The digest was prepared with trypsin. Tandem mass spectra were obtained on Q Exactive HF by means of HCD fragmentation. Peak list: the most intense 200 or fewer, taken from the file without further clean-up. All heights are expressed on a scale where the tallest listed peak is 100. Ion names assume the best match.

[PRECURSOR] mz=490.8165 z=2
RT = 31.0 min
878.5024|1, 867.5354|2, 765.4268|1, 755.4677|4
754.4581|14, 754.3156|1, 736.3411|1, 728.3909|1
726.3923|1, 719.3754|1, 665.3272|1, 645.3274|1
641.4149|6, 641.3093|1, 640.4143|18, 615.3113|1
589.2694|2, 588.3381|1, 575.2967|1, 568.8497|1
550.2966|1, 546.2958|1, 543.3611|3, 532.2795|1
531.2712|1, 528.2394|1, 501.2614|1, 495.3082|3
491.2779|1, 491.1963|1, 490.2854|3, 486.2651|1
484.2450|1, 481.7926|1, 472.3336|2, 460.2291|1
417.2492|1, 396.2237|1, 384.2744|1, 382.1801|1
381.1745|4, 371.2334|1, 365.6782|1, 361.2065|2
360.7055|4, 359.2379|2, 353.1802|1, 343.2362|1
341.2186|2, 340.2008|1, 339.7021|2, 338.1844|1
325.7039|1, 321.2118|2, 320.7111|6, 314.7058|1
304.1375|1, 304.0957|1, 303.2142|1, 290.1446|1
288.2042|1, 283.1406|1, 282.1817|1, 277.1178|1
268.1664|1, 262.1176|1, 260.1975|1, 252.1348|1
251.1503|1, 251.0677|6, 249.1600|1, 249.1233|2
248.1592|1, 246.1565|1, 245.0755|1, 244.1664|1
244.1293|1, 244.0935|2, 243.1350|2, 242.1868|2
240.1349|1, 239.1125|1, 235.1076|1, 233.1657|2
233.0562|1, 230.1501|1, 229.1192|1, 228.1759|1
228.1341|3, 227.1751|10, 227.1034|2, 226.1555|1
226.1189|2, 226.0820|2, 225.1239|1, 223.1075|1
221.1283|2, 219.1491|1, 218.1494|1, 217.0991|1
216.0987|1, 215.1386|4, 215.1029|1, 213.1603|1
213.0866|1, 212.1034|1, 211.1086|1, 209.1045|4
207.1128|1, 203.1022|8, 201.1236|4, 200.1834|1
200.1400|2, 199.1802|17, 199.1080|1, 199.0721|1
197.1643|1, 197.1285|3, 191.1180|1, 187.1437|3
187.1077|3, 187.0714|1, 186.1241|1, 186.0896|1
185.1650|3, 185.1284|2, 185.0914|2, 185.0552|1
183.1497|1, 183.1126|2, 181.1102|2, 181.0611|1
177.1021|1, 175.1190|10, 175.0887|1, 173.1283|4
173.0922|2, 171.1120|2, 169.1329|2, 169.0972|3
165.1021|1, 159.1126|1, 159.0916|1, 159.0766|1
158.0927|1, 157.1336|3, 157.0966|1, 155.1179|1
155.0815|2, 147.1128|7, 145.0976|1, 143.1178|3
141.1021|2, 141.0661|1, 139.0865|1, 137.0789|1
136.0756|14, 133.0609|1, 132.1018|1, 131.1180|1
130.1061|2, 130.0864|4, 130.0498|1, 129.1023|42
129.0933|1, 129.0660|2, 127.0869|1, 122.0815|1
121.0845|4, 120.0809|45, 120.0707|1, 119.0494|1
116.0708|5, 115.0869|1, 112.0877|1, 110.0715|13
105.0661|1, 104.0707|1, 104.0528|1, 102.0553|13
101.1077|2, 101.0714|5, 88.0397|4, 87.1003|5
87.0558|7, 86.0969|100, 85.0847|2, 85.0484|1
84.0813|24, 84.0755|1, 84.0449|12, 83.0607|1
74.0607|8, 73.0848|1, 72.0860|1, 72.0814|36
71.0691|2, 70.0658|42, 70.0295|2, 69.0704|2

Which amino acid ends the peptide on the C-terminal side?
R = arginine.

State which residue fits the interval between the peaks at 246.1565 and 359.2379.
A difference of 113.0814 is observed; it matches leucine or isoleucine (L/I), residue mass 113.0841.

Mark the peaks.
| m/z | ion |
|---|---|
| 86.0969 | Imm-L/I |
| 70.0658 | Imm-P |
| 640.4143 | y6 |
| 199.1802 | a2 |
| 754.4581 | y7 |
| 175.1190 | y1 |
| 227.1751 | b2 |
| 87.0558 | Imm-N |
| 320.7111 | y6²⁺ |
| 641.4149 | y6 isotope |
| 87.1003 | Imm-L/I isotope |
| 755.4677 | y7 isotope |
| 543.3611 | y5 |
| 359.2379 | y3 |
| 341.2186 | b3 |
| 71.0691 | Imm-P isotope |
| 867.5354 | y8 |
| 321.2118 | y6²⁺ isotope |
| 200.1834 | a2 isotope |
| 112.0877 | Imm-R-NH3 |
| 158.0927 | y1-NH3 |
| 396.2237 | internal LNPA |
| 246.1565 | y2 |
| 282.1817 | internal PAI |
| 283.1406 | internal NPA |
| 228.1759 | b2 isotope |

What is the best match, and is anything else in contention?
ILNPAIIAR
Match confidence: firm, 99%

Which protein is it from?
F5/8 type C domain-containing protein (PMEA_00001636, A0AAU9WC88, Pocillopora meandrina), residues 794 to 802; the same sequence is also encoded elsewhere (other genes: 1).